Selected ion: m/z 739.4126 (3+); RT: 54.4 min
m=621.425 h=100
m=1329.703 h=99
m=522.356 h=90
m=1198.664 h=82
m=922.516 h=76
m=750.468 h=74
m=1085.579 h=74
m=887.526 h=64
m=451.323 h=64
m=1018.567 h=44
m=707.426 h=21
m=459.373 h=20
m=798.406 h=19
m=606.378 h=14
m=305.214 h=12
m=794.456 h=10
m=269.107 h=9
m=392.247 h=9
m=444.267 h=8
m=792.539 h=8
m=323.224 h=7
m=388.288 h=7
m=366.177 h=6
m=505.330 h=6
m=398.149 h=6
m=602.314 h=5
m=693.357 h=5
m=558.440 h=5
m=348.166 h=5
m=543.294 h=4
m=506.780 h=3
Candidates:
1. (tmtpro)-SLTTSQYLMHEVAK(tmtpro) (confident)
Mods: a TMTpro tag on the N-terminus and a TMTpro tag on K14
Molecular formula: C86[13C]14H164N20[15N]4O29S
Theoretical neutral mass: 2215.2168 Da
Mass error: -0.4 ppm
Bond coverage: 13 of 13
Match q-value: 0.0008
Source protein: Constitutive coactivator of PPAR-gamma-like protein 1 (FAM120A, Q9NZB2)
Measured neutral mass: 2215.216 Da
Residues whose order the peaks leave open: none
Fragment assignments:
- internal MH, 269.107
- intact tag, 305.214
- internal HEV-18, 348.166
- internal HEV, 366.177
- b1, 392.247
- internal MHE, 398.149
- y5^2, 444.267
- y1, 451.323
- b2, 505.330
- y2, 522.356
- b3, 606.378
- y3, 621.425
- b4, 707.426
- y4, 750.468
- b5, 794.456
- b11^2, 798.406
- y5, 887.526
- b6, 922.516
- y6, 1018.567
- b7, 1085.579
- b8, 1198.664
- b9, 1329.703

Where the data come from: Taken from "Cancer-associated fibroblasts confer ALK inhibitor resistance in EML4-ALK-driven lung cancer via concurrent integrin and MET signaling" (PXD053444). The sample material stems from Homo sapiens. Cleaved with trypsin. Data were collected on Q Exactive.